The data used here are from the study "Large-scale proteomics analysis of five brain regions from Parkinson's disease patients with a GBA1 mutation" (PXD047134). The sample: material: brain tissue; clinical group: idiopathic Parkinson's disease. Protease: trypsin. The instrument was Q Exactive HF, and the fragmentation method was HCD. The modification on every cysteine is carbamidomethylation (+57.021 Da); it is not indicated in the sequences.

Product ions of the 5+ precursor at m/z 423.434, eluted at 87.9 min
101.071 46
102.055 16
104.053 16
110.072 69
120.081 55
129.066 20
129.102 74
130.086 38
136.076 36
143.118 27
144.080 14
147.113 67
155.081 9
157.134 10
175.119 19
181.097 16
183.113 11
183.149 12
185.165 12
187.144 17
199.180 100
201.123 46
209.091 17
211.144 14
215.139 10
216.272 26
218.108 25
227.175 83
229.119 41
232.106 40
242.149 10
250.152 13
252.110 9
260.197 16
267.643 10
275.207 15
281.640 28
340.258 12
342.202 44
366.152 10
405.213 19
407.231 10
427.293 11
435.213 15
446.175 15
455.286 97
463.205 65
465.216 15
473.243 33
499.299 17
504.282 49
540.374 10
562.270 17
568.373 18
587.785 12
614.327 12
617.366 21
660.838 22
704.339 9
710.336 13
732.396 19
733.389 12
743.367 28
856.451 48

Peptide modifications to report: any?
None.

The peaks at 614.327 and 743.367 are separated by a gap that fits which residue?
The residue mass of glutamate (E) is 129.043, which matches the gap of 129.040.

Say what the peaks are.
immonium Q 101.07
immonium E 102.06
immonium H 110.07
y1-H2O 129.10
y1-NH3 130.09
y1 147.11
a2 199.18
b2 227.18
y4++ 250.15
y2 275.21
b3 340.26
internal ILD 342.20
internal GGNH 366.15
a4 427.29
b4 455.29
internal PGGNH 463.21
y13+++ 473.24
y4 499.30
a5 540.37
internal PGGNHV 562.27
b5 568.37
y5 614.33
y12++ 660.84
y6 743.37
y7 856.45

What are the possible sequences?
IILDIQPGGNHVIEDSHKK, near certain, 99%

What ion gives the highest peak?
It is a2 at m/z 199.180: the first 2 residues (II), charge 1+, minus CO.